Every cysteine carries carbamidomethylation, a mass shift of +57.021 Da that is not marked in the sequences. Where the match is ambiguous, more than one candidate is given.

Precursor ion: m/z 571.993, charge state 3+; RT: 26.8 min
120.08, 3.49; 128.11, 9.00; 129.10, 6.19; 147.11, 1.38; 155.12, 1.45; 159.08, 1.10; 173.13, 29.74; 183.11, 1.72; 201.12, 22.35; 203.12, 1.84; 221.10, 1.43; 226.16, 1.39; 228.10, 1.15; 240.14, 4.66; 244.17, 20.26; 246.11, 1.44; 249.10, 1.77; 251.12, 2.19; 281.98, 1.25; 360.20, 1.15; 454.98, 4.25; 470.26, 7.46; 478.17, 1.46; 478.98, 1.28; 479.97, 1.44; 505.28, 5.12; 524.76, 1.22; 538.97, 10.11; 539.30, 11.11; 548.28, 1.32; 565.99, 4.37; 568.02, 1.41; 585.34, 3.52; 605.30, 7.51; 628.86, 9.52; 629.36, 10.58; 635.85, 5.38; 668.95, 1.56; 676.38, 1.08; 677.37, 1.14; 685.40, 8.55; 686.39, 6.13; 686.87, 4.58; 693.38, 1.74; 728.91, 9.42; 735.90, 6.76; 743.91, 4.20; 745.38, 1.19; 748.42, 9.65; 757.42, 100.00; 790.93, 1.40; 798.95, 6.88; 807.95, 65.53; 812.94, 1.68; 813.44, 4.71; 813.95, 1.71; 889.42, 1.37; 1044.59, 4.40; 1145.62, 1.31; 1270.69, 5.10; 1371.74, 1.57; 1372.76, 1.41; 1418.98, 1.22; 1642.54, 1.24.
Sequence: VTGSLSSAKRKEPEPK
Estimated confidence: very high, 99%
Modifications: none | Chemical formula: C73H128N22O25 | Monoisotopic mass: 1712.9421 Da | Cleavages seen: 9 of 15 | Source protein: Flap endonuclease 1 (FEN1, P39748) | Location: 346-361 | Species: Homo sapiens | Order not shown by the fragments: S7-E12, P13-E14
Assigned peaks: y14++ (757.42), y15++ (807.95), a2 (173.13), b2 (201.12), y2 (244.17), y15+++ M+1 (539.30), y11++ M+1 (629.36), y15+++ (538.97), y14-H2O++ (748.42), y11++ (628.86), y13++ (728.91), y12++ (685.40), y4 (470.26), y15-H2O++ (798.95), b14++ (735.90), y1-H2O (129.10), y14+++ (505.28), b3-H2O (240.14), p-H2O+++ (565.99), y10++ (585.34), b2-H2O (183.11), int. TGS (246.11), y2-H2O (226.16), y1 (147.11), int. TGS-H2O (228.10), int. TG (159.08)

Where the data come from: Taxonomy: Homo sapiens. Digestion of the proteins employed trypsin. The method of fragmentation was HCD.